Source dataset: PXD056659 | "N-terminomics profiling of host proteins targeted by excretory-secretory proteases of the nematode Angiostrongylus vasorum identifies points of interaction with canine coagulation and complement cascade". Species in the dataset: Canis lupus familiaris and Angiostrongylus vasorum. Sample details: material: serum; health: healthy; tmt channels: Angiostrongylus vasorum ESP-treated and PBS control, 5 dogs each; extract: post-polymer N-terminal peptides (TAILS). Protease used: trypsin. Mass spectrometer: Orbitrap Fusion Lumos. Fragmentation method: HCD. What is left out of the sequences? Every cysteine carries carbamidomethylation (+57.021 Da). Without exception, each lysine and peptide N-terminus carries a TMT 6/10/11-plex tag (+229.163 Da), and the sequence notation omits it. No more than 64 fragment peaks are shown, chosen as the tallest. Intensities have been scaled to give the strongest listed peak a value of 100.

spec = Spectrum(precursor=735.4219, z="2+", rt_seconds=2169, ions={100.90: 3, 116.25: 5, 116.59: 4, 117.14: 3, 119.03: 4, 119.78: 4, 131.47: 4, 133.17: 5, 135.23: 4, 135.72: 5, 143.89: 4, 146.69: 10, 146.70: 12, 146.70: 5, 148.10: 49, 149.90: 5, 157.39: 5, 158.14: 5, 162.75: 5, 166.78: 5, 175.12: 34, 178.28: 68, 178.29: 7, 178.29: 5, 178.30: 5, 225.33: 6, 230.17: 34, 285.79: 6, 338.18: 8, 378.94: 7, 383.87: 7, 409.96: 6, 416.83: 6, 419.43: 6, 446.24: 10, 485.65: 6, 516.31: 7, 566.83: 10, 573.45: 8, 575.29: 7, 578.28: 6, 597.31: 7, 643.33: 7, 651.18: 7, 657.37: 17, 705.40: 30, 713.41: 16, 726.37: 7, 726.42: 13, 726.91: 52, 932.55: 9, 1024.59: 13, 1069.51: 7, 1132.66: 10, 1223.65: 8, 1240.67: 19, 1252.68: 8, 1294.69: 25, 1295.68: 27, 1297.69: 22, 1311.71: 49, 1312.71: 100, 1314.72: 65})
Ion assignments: y_1 at 175.12 | y_2 at 338.18 | y_6 at 1024.59 | b_2 at 446.24 | b_3 at 575.29 | b_4 at 932.55 | b_5^2+ at 516.31 | b_6 at 1132.66 | b_6^2+ at 566.83 | precursor-H2O^2+ at 726.42 | precursor-NH3^2+ at 726.91 | whole tag at 230.17
Top candidate: SEEKVTYR (0.95)
Chemical formula: C59[13C]8H110N14[15N]2O20 | Monoisotopic mass: 1468.8291 Da | Intensity explained: 22% | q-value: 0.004 | Protein match: Complement factor H (CFH, A0A8C0S2A6) | Residues: 1015-1022 | Precursor neutral mass: 1468.829 Da